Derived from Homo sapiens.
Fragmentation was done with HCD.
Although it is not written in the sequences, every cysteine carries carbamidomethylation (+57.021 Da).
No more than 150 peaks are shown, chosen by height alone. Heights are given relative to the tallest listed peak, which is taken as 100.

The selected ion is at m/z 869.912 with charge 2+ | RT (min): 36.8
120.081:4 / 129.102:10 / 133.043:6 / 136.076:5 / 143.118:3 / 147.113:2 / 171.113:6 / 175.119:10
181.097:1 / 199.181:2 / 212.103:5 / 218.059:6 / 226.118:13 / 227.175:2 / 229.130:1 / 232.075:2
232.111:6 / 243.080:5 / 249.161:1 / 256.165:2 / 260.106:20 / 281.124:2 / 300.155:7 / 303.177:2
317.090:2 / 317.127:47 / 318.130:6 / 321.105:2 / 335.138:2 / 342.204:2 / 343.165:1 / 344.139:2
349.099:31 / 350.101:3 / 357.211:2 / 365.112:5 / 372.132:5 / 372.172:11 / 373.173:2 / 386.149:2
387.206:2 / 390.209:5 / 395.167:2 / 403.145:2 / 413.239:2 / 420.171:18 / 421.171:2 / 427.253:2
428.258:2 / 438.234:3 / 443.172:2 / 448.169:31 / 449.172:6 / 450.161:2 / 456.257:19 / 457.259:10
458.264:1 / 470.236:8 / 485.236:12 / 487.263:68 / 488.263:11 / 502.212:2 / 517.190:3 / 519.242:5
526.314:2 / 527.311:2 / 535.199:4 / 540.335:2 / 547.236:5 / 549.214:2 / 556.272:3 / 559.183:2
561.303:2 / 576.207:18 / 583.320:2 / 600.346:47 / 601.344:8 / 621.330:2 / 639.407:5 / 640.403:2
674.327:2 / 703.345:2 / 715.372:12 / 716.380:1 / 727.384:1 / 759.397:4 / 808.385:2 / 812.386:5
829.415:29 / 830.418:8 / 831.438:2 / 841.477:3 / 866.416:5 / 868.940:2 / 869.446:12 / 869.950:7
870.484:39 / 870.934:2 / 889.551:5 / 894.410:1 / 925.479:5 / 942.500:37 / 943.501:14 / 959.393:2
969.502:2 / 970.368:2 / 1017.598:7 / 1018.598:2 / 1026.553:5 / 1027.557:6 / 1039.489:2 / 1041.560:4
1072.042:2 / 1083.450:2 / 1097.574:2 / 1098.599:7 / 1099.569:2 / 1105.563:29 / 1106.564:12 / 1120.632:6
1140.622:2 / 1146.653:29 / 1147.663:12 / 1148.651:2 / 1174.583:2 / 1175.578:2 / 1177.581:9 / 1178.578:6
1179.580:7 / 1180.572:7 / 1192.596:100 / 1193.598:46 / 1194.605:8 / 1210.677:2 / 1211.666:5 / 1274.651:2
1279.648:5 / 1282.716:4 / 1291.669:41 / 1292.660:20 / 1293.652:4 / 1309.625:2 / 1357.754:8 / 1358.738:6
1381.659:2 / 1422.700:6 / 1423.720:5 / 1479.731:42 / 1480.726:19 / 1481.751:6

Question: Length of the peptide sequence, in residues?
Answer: Residues: 15.

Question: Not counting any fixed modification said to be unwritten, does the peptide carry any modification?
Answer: No modification to report.

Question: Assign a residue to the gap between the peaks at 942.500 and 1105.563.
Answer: For a gap of 163.063, the match is tyrosine (Y), with residue mass 163.063.

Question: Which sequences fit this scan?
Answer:
1. VCGMVSYLNDLPSQR | almost certain, 99%

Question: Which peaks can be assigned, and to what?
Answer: 133.043 -> immonium C(cam), 136.076 -> immonium Y, 175.119 -> y1, 218.059 -> int. CG, 232.111 -> a2, 260.106 -> b2, 303.177 -> y2, 317.127 -> b3, 318.130 -> b3+i, 349.099 -> int. CGM, 350.101 -> int. CGM+i, 390.209 -> y3, 420.171 -> a4, 421.171 -> a4+i, 448.169 -> b4, 449.172 -> b4+i, 470.236 -> y4-17, 487.263 -> y4, 488.263 -> y4+i, 519.242 -> a5, 547.236 -> b5, 583.320 -> y5-17, 600.346 -> y5, 601.344 -> y5+i, 703.345 -> y12-17(2+), 715.372 -> y6, 716.380 -> y6+i, 812.386 -> y7-17, 829.415 -> y7, 830.418 -> y7+i, 925.479 -> y8-17, 942.500 -> y8, 943.501 -> y8+i, 1105.563 -> y9, 1106.564 -> y9+i, 1174.583 -> y10-18, 1175.578 -> y10-18+i, 1192.596 -> y10, 1193.598 -> y10+i, 1194.605 -> y10+2i, 1291.669 -> y11, 1422.700 -> y12, 1479.731 -> y13, 1480.726 -> y13+i

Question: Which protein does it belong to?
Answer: Peroxisomal acyl-coenzyme A oxidase 1 (ACOX1, Q15067), residues 448 to 462.

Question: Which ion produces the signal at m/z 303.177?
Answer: The peak at m/z 303.177 is the ion y2, which here means the last 2 residues (QR), charge 1+.